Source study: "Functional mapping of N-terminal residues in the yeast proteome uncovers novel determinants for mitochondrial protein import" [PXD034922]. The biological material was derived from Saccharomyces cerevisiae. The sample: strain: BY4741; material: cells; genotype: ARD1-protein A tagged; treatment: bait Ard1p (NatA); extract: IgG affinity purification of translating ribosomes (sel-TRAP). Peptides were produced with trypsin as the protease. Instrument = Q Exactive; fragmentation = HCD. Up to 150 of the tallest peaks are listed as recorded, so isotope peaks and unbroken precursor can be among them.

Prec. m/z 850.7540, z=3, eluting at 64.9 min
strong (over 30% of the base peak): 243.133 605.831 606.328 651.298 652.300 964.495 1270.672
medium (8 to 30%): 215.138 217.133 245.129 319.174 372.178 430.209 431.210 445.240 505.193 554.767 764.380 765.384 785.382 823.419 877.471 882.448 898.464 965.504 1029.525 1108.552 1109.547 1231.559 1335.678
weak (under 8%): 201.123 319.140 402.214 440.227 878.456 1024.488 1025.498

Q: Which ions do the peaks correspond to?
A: 651.298 y5, 764.380 y6, 877.471 y7, 964.495 y8, 243.133 b2, 372.178 b3, 785.382 b6, 898.464 b7, 1231.559 b10, 1024.488 y17-H2O++, 215.138 a2, 201.123 internal-LS, 245.129 internal-LM, 505.193 internal-PDYE, 652.300 y5 13C, 765.384 y6 13C, 965.504 y8 13C

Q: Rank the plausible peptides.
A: IEELYHLMSDQNLSLLPDYEK, probability 99%

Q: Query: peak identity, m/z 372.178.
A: The signal at m/z 372.178 corresponds to b3, namely the first 3 residues (IEE), charge 1+.

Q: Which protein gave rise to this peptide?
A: Antiviral helicase SKI2 (SKI2, P35207), residues 1074 to 1094.

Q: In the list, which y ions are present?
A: y5, y6, y7 and y8.

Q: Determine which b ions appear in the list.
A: b2, b3, b6, b7 and b10.